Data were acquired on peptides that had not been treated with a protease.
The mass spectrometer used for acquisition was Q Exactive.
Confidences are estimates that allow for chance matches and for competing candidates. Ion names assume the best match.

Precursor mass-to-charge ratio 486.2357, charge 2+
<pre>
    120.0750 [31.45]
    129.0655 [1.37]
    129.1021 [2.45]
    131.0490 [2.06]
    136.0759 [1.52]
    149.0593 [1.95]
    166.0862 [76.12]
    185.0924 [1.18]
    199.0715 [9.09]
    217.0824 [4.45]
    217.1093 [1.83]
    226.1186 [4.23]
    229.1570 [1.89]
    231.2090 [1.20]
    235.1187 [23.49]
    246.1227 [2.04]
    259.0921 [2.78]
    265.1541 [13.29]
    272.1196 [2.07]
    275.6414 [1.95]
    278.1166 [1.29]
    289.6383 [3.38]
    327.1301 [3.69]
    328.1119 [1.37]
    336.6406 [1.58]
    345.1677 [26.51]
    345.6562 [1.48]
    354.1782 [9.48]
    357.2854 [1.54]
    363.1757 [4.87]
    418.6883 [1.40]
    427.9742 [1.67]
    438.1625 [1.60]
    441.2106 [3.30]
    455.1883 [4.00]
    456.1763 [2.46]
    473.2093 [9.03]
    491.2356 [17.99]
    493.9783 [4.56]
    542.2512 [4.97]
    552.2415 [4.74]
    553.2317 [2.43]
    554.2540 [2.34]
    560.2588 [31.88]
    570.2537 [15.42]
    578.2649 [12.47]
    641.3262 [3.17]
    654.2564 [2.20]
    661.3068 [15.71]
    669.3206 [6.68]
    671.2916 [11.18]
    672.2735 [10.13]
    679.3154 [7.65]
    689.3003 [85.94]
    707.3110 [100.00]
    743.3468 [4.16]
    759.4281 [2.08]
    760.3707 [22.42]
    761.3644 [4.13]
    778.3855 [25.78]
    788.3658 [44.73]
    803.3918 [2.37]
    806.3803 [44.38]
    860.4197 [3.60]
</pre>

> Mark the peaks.
| m/z | ion |
|---|---|
| 166.0862 | y1 |
| 265.1541 | y2 |
| 235.1187 | b2 |
| 363.1757 | b3 |
| 491.2356 | b4 |
| 246.1227 | b4^2 |
| 578.2649 | b5 |
| 289.6383 | b5^2 |
| 707.3110 | b6 |
| 806.3803 | b7 |
| 217.1093 | b2-H2O |
| 345.1677 | b3-H2O |
| 560.2588 | b5-H2O |
| 689.3003 | b6-H2O |
| 788.3658 | b7-H2O |
| 679.3154 | a6 |
| 778.3855 | a7 |
| 199.0715 | int(SE-H2O) |
| 217.0824 | int(SE) |
| 226.1186 | int(PQ) |
| 354.1782 | int(PQQ) |
| 441.2106 | int(PQQS) |
| 570.2537 | int(PQQSE) |
| 669.3206 | int(PQQSEV) |

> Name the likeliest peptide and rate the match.
HPQQSEVF, firm, 99%

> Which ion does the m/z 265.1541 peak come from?
m/z 265.1541 corresponds to y2, i.e. the last 2 residues (VF), charge 1+.

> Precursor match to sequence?
Using the theoretical m/z of 486.2327, one obtains an error of +6.2 ppm.

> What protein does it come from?
Methylosome protein WDR77 (WDR77, Q9BQA1), residues 221 to 228.

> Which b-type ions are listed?
b2, b3, b4, b5, b6 and b7.